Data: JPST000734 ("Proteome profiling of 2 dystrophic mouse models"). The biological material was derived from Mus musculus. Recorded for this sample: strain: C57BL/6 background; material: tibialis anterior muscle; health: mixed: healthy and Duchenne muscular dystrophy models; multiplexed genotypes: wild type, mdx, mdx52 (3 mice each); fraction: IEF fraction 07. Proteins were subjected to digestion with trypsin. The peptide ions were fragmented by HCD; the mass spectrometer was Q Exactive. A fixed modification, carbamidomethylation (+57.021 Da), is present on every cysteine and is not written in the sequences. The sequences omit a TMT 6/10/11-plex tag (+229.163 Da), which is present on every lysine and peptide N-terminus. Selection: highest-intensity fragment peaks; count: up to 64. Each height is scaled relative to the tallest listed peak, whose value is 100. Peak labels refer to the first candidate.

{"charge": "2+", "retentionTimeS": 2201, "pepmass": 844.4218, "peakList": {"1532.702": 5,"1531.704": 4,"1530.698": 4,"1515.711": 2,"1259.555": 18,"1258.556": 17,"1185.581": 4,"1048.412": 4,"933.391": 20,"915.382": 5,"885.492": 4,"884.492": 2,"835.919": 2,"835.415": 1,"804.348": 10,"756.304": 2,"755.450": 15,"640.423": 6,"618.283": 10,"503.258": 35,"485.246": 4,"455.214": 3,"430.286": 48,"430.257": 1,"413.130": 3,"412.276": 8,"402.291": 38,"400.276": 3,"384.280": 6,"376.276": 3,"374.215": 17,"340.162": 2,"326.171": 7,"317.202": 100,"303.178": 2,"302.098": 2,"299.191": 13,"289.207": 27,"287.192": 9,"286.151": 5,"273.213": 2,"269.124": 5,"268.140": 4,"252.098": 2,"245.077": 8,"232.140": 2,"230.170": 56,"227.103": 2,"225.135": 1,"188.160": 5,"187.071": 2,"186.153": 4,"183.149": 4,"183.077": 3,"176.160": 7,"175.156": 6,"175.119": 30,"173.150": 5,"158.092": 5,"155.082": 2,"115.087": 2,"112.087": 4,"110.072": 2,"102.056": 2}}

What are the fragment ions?
175.12  y1 +R
303.18  y2 +Q
374.22  y3 +A
503.26  y4 +E
618.28  y5 +D
804.35  y7 +GE
933.39  y8 +E
1048.41  y9 +D
1258.56  y11 +PL
317.20  b1 +S
430.29  b2 +I
640.42  b4 +PL
755.45  b5 +D
884.49  b6 +E
1185.58  b9 +GED
158.09  y1-NH3
286.15  y2-NH3
485.25  y4-H2O
915.38  y8-H2O
412.28  b2-H2O
289.21  a1
402.29  a2
835.42  prec-H2O^2
187.07  int(EG)
245.08  int(DE)
302.10  int(DEG)
326.17  int(PLD)
455.21  int(PLDE)
102.06  Imm-E
112.09  Imm-R-NH3
230.17  tag ion
835.92  prec-H2O^2 M+1
1259.56  y11 M+1

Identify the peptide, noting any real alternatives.
1) SIPLDEGEDEAQR (confidence 0.99)